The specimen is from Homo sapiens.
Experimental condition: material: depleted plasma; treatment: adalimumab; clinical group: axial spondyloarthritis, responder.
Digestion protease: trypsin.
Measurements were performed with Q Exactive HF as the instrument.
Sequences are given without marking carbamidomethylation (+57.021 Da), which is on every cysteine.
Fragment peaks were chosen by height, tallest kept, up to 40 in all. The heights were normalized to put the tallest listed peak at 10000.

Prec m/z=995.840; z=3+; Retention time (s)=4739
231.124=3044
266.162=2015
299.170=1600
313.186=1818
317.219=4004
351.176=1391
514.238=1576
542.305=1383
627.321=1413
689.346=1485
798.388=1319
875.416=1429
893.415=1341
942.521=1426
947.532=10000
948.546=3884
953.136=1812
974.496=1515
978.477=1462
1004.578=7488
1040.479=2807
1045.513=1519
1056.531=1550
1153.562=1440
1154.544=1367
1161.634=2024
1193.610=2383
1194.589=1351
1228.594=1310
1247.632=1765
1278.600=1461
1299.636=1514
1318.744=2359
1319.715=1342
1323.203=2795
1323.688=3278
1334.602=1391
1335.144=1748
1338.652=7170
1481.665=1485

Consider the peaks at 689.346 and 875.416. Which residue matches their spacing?
Spacing 186.070 -> tryptophan (W), residue mass 186.079.

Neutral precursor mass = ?
The expression (m/z − 1.00728) × 3 evaluates to 2984.498 Da.

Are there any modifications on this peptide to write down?
Yes. The peptide carries the following: oxidation on M5.

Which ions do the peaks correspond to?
[(317.219, "y3+"), (1004.578, "y9+"), (1318.744, "y12+"), (953.136, "y24+++"), (266.162, "b2+"), (542.305, "b4+"), (689.346, "b5+"), (875.416, "b6+"), (1045.513, "b8+"), (1334.602, "b11+"), (1481.665, "b12+"), (1153.562, "b19++"), (1278.600, "b21++"), (1335.144, "b22++"), (974.496, "precursor-CH4SO+++")]

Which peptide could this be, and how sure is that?
KHYLM(+15.99)WGLSSDFWGEKPNLSYIIGK
Confidence: 99%